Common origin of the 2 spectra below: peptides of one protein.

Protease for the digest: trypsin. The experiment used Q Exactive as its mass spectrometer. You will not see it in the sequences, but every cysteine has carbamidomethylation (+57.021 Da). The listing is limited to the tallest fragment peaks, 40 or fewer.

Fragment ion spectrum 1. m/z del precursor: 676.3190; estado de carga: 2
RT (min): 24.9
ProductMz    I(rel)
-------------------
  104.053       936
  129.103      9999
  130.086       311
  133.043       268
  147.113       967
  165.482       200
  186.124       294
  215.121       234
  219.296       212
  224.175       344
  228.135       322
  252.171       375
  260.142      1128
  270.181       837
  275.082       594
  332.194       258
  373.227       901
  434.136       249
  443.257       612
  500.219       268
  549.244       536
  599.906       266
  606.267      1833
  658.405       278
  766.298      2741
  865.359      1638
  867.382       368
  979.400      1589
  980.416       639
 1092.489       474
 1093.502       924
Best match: MKLNVCGGCNAK
Certainty: very strong, 99%
Fragment annotation:
- y1, 147.113
- y3, 332.194
- y5, 549.244
- y6, 606.267
- y7, 766.298
- y8, 865.359
- y9, 979.400
- y10, 1092.489
- b2, 260.142
- b3, 373.227
- y1-H2O, 129.103
- y1-NH3, 130.086
- int. LN, 228.135
- int. CN, 275.082
- Imm-M, 104.053
- Imm-C(cam), 133.043

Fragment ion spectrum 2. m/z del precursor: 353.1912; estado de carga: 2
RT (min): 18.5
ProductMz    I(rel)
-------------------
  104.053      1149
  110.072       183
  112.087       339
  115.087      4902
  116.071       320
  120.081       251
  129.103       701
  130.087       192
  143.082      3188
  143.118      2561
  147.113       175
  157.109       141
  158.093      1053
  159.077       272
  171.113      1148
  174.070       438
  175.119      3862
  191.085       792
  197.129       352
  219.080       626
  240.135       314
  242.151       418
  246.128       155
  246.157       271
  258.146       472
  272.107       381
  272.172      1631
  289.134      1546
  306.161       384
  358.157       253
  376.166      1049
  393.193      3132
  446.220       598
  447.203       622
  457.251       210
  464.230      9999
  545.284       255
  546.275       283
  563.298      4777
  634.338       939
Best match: AAVASMR
Certainty: very strong, 99%
Fragment annotation:
- y1, 175.119
- y2, 306.161
- y3, 393.193
- y4, 464.230
- y5, 563.298
- y6, 634.338
- b2, 143.082
- b3, 242.151
- y1-H2O, 157.109
- y1-NH3, 158.093
- y2-NH3, 289.134
- y3-NH3, 376.166
- y4-H2O, 446.220
- y4-NH3, 447.203
- y5-H2O, 545.284
- y5-NH3, 546.275
- a2, 115.087
- int. AV-CO, 143.118
- int. AS, 159.077
- int. AV, 171.113
- int. SM-CO, 191.085
- int. SM, 219.080
- int. VAS-H2O, 240.135
- int. VAS, 258.146
- Imm-M, 104.053
- Imm-R-NH3, 112.087

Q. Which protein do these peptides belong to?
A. Selenide, water dikinase (selD, A0A0B7GWY0, Treponema phagedenis).

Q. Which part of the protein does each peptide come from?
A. MKLNVCGGCNAK (1-12), AAVASMR (191-197).

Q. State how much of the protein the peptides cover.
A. 19 of the 334 residues, or 6%.